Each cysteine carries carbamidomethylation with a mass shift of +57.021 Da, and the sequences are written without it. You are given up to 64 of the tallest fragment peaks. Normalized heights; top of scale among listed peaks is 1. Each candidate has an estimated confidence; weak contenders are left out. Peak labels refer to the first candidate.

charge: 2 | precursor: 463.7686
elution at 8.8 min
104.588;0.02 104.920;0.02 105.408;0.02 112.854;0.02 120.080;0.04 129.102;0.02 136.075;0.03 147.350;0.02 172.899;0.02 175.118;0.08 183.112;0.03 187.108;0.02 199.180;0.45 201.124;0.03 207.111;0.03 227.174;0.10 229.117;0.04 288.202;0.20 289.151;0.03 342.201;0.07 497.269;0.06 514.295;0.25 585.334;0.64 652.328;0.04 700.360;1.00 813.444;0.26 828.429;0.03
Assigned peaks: y1 = 175.118; a2 = 199.180; internal LD-CO = 201.124; b2 = 227.174; internal LD = 229.117; y2 = 288.202; b3 = 342.201; y4-NH3 = 497.269; y4 = 514.295; y5 = 585.334; y6 = 700.360; y7 = 813.444
Ranking: {"ILDAPEIR": "99%"}
Modified residues: none | Molecular formula: C41H71N11O13 | Backbone bonds with an ion: 6 of 7

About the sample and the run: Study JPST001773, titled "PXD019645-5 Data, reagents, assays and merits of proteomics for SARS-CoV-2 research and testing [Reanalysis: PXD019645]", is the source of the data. Protein digestion was performed with trypsin. The peptides were measured on Orbitrap Fusion Lumos.